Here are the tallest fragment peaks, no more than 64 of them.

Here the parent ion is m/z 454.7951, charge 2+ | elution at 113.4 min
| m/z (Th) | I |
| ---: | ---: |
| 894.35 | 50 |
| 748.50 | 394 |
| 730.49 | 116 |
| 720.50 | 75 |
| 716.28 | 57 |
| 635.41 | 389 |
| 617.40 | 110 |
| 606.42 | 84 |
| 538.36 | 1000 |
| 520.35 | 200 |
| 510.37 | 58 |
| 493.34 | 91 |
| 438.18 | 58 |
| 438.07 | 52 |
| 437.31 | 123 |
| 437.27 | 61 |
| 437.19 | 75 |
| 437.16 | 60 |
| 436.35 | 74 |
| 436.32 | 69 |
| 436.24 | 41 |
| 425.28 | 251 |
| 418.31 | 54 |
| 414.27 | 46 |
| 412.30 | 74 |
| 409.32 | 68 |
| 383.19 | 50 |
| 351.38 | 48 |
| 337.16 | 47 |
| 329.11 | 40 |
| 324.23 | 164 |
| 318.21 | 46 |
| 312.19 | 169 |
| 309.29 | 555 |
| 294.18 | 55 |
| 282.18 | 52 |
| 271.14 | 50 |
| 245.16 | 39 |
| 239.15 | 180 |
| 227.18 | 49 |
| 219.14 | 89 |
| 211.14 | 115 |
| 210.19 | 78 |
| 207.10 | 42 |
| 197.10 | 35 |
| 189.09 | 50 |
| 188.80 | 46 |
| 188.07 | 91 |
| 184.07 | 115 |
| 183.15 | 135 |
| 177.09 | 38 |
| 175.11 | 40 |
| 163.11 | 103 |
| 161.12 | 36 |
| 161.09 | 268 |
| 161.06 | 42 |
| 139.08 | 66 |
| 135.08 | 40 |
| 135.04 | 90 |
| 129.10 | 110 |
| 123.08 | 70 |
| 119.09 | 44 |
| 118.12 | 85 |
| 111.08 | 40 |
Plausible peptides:
  TPIIIIPAA: 0.40
  IPLTLLPAA: 0.15
Different peptides fit this precursor.
Neutral mass: 907.576 Da
Explained peaks for the leading candidate: 538.36 is b5; 748.50 is b7; 161.09 is y2; 425.28 is b4; 520.35 is b5-H2O; 312.19 is b3; 324.23 is int PII; 437.31 is int PIII; 730.49 is b7-H2O; 720.50 is a7; 510.37 is a5; 294.18 is b3-H2O; 282.18 is int IPA

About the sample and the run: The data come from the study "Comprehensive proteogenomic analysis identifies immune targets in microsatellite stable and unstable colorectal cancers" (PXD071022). Biological source: Homo sapiens. Recorded for this sample: material: primary tumor tissue (colon); clinical group: colorectal adenocarcinoma; extract: HLA class I peptides (W6/32 immunoprecipitation). Enzyme field: none; sample not digested. The instrument was Orbitrap Ascend.